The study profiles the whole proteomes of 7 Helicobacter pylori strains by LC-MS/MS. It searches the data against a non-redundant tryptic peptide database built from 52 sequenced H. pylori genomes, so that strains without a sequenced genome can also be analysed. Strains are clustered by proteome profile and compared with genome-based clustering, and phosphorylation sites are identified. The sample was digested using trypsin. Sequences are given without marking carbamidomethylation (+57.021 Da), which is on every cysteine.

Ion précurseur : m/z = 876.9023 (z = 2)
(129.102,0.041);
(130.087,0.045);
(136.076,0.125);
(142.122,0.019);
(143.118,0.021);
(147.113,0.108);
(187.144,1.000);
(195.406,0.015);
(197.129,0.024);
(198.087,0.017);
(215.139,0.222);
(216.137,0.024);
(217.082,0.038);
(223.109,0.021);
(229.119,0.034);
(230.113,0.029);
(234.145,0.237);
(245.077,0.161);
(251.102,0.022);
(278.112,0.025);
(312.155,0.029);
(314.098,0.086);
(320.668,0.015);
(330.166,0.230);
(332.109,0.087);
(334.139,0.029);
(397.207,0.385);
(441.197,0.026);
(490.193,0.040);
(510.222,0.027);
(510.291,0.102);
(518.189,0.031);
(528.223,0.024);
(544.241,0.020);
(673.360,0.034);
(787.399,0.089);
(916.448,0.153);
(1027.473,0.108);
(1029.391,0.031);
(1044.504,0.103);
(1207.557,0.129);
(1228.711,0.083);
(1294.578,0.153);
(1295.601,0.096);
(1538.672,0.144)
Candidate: TLDESYQENYIYSK
Confidence: 0.50
Other possibilities: TLDESYQENYLYSK - 0.50
The I/L forms fit the peaks equally well.
Neutral mass: 1751.790 Da
Assignments, taking the likeliest candidate: 129.102 is y1-H2O; 130.087 is y1-NH3; 136.076 is imm(Y); 147.113 is y1; 187.144 is a2; 197.129 is b2-H2O; 215.139 is b2; 216.137 is y2-H2O; 217.082 is internal ES; 223.109 is internal SY-CO; 229.119 is internal LD; 234.145 is y2; 245.077 is internal DE; 251.102 is internal SY; 278.112 is internal NY; 312.155 is b3-H2O; 314.098 is internal DES-H2O; 330.166 is b3; 332.109 is internal DES; 397.207 is y3; 441.197 is b4-H2O; 510.291 is y4; 528.223 is b5-H2O; 673.360 is y5; 787.399 is y6; 916.448 is y7; 1027.473 is y8-NH3; 1044.504 is y8; 1207.557 is y9; 1294.578 is y10; 1538.672 is y12